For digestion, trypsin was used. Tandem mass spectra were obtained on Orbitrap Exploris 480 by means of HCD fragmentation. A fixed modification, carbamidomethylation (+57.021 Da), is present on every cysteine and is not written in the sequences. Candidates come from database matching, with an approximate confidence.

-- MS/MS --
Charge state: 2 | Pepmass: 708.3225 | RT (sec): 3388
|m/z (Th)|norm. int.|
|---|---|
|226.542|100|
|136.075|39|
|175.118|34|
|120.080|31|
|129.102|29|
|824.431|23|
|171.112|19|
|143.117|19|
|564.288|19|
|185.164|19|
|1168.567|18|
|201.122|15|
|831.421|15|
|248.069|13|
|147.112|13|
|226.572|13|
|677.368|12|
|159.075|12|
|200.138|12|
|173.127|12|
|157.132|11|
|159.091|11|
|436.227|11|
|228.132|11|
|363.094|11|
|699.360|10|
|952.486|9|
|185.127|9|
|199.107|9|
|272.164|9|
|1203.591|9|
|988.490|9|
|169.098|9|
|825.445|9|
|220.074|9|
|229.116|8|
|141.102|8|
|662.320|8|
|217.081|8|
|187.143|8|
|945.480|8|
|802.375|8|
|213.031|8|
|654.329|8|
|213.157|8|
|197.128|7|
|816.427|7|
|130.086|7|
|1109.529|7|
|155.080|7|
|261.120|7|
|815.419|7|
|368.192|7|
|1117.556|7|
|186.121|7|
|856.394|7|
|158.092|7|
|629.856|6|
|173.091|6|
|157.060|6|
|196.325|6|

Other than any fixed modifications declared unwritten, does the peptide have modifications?
No.

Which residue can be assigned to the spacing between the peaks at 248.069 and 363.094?
Here the gap is 115.025, a match for aspartate (D) with its residue mass of 115.027.

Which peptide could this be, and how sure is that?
{"SCDTQFIQFGGR": "99%"}

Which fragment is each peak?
{"120.080": "imm. F", "158.092": "y1-NH3", "175.118": "y1", "220.074": "a2", "248.069": "b2", "363.094": "b3", "436.227": "y4", "564.288": "y5", "677.368": "y6", "824.431": "y7", "952.486": "y8", "1168.567": "y10"}

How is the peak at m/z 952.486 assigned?
m/z 952.486 is y8: the last 8 residues (QFIQFGGR), charge 1+.

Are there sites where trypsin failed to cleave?
No site was missed.

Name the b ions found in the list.
b2 and b3.

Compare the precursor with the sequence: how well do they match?
The calculated m/z comes out at 708.3223, for an error of +0.4 ppm.